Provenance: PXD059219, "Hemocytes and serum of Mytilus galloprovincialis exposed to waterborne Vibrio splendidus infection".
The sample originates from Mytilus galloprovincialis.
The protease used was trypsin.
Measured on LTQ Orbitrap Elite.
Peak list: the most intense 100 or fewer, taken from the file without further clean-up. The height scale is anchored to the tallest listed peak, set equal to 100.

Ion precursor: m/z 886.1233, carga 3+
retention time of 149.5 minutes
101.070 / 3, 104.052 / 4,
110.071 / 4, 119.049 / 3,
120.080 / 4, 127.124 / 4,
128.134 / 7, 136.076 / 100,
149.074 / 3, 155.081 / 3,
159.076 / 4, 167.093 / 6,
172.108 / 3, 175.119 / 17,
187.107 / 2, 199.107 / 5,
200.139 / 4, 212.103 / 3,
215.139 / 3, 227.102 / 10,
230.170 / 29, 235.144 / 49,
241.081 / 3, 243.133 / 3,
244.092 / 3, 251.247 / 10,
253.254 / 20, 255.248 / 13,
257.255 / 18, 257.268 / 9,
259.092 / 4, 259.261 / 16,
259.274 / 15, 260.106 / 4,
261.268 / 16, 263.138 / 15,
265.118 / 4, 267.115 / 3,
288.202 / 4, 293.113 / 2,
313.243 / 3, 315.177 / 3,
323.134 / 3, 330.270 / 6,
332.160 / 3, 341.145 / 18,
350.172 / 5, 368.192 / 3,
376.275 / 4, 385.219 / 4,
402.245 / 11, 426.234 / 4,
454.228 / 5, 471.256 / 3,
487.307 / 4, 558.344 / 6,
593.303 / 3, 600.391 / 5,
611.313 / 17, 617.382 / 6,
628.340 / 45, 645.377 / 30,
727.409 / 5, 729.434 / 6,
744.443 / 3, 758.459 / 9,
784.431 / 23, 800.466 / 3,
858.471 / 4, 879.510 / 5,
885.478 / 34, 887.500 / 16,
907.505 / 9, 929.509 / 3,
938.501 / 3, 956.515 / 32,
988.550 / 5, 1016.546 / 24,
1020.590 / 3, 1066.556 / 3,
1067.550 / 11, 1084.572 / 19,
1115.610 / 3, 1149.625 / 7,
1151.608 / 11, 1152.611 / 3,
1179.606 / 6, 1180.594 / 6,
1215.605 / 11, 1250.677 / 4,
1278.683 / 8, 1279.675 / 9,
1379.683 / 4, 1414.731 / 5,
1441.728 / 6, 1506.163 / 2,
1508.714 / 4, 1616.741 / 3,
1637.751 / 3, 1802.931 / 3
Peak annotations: 101.070 is immonium Q, 104.052 is immonium M, 127.124 is reporter, 128.134 is reporter, 136.076 is immonium Y, 159.076 is int(SA), 175.119 is y1, 187.107 is int(VS), 199.107 is int(PE-28), 215.139 is int(LE-28), 227.102 is int(PE), 230.170 is cleaved tag, 235.144 is a2, 241.081 is int(EE-18), 243.133 is int(LE), 244.092 is int(EN), 259.092 is int(EE), 260.106 is int(MQ), 263.138 is b2, 265.118 is int(EY-28), 288.202 is y2, 293.113 is int(EY), 323.134 is int(PEN-18), 332.160 is b3-18, 341.145 is int(PEN), 350.172 is b3, 385.219 is y3-17, 402.245 is y3, 454.228 is int(PENL), 487.307 is int(EK[+229.1629]), 558.344 is int(AEK[+229.1629]), 600.391 is int(EK[+229.1629]L), 611.313 is y5-17, 628.340 is y5, 645.377 is int(SAEK[+229.1629]), 727.409 is y6, 729.434 is int(EK[+229.1629]LE), 784.431 is y7, 879.510 is a6, 907.505 is b6, 938.501 is y9-18, 956.515 is y9, 1020.590 is b7, 1066.556 is y10-18, 1067.550 is y10-17, 1084.572 is y10, 1149.625 is b8, 1215.605 is y11, 1250.677 is a9, 1278.683 is b9, 1279.675 is b9 isotope, 1441.728 is b10
Sequence: YVSAEK[+229.1629]LEEYMQATGVPENLR
Probability: 0.99
PTMs: a TMT 6/10/11-plex tag on K6
Formula: C114[13C]4H187N28[15N]O38S
Bond coverage: 15 of 20
Precursor neutral mass: 2655.348 Da
Stretches of unproven order: Y1-V2, A4-K6, A13-T14, P17-E18